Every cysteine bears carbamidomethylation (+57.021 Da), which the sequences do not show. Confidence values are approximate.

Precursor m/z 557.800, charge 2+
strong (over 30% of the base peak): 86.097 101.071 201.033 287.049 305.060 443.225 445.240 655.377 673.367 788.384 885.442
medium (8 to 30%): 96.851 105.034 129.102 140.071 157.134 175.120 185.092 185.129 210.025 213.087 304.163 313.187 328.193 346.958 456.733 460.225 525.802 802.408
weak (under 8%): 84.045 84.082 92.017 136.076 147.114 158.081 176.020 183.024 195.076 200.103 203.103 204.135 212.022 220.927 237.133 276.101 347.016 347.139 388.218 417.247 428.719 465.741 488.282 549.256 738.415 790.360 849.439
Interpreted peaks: {"84.045": "Imm-Q-NH3", "84.082": "Imm-K-NH3", "86.097": "Imm-L/I", "101.071": "Imm-Q", "129.102": "y1-H2O", "147.114": "y1", "157.134": "a2", "185.129": "b2", "204.135": "y2", "313.187": "b3", "328.193": "y7²⁺", "347.139": "internal AQM[Oxidation]", "388.218": "y4", "445.240": "y5", "456.733": "y9-H2O²⁺", "460.225": "b4", "465.741": "y9²⁺", "525.802": "parent-CH4SO²⁺", "655.377": "y7", "738.415": "y8-CH4SO", "802.408": "y8"}
Peptide: LAQM[Oxidation]PLGPSGK (very strong)
Calculated monoisotopic mass: 1113.5852 Da
Backbone bonds with an ion: 7 of 10
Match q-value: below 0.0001
Observed mass: 1113.585 Da

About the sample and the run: Species of origin: Pseudomonas aeruginosa PAO1. Conditions of this sample: strain: PAO1; material: cell lysate; medium: iron-starvation medium. The protein sample was treated with trypsin for digestion. Mass spectrometer used: Q Exactive.